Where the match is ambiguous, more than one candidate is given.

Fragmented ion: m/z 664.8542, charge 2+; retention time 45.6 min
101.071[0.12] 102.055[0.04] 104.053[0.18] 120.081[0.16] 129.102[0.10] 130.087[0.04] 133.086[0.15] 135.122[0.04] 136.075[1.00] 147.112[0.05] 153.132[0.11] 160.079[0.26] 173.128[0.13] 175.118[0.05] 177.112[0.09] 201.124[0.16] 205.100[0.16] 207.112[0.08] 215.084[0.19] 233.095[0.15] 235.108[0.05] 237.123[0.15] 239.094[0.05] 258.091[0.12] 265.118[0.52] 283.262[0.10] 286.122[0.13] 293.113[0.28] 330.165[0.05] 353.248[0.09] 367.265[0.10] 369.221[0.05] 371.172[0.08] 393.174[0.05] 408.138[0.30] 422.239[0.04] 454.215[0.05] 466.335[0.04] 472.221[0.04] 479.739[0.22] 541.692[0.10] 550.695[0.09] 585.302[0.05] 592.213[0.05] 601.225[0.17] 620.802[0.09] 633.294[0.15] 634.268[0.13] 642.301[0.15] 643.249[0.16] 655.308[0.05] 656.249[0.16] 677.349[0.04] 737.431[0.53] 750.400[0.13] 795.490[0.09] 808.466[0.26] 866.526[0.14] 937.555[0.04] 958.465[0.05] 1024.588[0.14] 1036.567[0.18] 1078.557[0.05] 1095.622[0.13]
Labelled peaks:
102.06: imm. E
135.12: y1-H2O
136.08: imm. Y
153.13: y1
265.12: a2
293.11: b2
367.27: y3
369.22: y6++
371.17: internal PC[Carbamidomethyl]I
408.14: b3
472.22: internal PC[Carbamidomethyl]IT
585.30: internal PC[Carbamidomethyl]ITL
737.43: y6
808.47: y7
1036.57: y9
Peptide matches:
1. YEDLAPC[Carbamidomethyl]ITLK[Label:13C(6)] (90%)
Mods: carbamidomethylation on C7 and a heavy SILAC label on K11
Chemical formula: C53[13C]6H95N13O19S
Error: +11.2 ppm
Cleavages seen: 6 of 10
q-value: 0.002
Protein: Tripeptidyl-peptidase 2 (Tpp2, Q64514)
Residues: 781-791
Species: Mus musculus

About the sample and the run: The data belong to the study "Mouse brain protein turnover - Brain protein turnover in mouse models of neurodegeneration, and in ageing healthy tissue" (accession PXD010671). This sample is of Mus musculus origin. The study combines metabolic labelling of live mice with heavy lysine (K6) and proteomic profiling to measure protein turnover and abundance in brain and spinal cord. Mouse models of neurodegeneration (TgCRND8, App NL-F knockin, SOD1-G93A) at presymptomatic and symptomatic ages are compared with age-matched wild-type mice, and ageing wild-type mice are also compared. The sample: medium: heavy lysine (13C6-lysine) diet. Peptides were generated by digestion with trypsin. Data were collected with HCD fragmentation on Q Exactive.